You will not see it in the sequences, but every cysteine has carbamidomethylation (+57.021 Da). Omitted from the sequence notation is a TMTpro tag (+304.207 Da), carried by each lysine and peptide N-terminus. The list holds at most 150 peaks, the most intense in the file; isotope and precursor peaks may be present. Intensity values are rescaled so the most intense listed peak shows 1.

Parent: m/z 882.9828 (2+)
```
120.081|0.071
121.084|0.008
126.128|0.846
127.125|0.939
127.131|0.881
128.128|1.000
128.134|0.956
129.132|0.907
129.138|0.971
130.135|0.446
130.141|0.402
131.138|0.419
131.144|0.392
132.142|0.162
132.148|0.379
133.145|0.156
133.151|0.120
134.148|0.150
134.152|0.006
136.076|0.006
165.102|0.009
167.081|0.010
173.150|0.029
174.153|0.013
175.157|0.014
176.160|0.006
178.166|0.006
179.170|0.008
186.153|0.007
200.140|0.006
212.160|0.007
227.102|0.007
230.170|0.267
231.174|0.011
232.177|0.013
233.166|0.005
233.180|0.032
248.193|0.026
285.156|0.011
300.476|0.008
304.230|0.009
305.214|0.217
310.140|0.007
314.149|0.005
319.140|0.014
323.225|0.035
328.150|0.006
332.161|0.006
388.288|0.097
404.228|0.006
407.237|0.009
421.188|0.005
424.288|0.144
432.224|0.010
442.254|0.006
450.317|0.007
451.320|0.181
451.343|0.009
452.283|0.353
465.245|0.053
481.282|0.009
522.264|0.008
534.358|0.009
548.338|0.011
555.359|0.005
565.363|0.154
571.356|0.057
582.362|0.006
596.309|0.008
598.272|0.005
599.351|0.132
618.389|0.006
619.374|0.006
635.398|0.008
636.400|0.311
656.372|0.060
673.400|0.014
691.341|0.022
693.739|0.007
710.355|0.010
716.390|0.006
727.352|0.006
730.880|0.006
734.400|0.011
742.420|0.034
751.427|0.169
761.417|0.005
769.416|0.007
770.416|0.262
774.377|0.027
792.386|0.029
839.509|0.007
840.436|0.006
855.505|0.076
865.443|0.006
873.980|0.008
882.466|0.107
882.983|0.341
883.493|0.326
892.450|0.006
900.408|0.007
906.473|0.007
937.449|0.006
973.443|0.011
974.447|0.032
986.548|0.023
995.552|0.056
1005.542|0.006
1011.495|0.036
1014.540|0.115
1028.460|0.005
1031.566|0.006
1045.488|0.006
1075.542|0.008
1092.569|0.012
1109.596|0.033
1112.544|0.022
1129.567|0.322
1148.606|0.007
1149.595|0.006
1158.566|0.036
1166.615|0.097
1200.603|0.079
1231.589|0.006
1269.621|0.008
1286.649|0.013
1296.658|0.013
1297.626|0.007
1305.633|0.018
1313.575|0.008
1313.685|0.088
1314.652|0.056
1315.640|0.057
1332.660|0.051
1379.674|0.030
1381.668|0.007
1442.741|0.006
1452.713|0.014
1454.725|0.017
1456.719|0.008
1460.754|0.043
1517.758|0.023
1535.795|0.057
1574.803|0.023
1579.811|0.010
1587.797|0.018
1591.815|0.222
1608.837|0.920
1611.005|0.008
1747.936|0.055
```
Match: FFGNLMDANK
Confidence: 0.99
Precursor error: -0.9 ppm | Intensity explained: 79% | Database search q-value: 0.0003 | Protein: Phosphoglucomutase-1 (PGM1, A0A9F2PLB6) | Species: Python bivittatus | Precursor neutral mass: 1763.951 Da | Order taken from the database: L5-M6
Fragment matches: y1 at 451.320; y2 at 565.363; y3 at 636.400; y4 at 751.427; y6 at 995.552; y7 at 1109.596; y8 at 1166.615; y9 at 1313.685; b1 at 452.283; b2 at 599.351; b3 at 656.372; b4 at 770.416; b6 at 1014.540; b7 at 1129.567; b8 at 1200.603; b9 at 1314.652; y2-NH3 at 548.338; y3-H2O at 618.389; y3-NH3 at 619.374; y4-NH3 at 734.400; y5-NH3 at 865.443; y7-NH3 at 1092.569; y8-H2O at 1148.606; y8-NH3 at 1149.595; b7-NH3 at 1112.544; b9-NH3 at 1297.626; a1 at 424.288; a2 at 571.356; a4 at 742.420; a6 at 986.548; a9 at 1286.649; p-H2O(2+) at 873.980; p(2+) at 882.983; GNL internal at 285.156; FGN internal at 319.140; FGNL internal at 432.224; imm. F at 120.081; whole tag at 305.214; tag reporter at 126.128; tag reporter at 127.125; tag reporter at 127.131; tag reporter at 128.128; tag reporter at 128.134; tag reporter at 129.132; tag reporter at 129.138; tag reporter at 130.135; tag reporter at 130.141; tag reporter at 131.138; tag reporter at 131.144; tag reporter at 132.142; tag reporter at 132.148; tag reporter at 133.145; tag reporter at 133.151; tag reporter at 134.148; tag reporter at 134.152; imm. F iso1 at 121.084

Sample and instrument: Sample source (organism): Python bivittatus. Sample conditions: material: heart ventricle tissue; mixed: pooled feeding timepoints (TMT multiplex). The peptides come from proteins digested with trypsin. Instrument for these spectra: Q Exactive HF-X. Processing: isotope clusters collapsed and converted to charge 1; other peaks left as measured.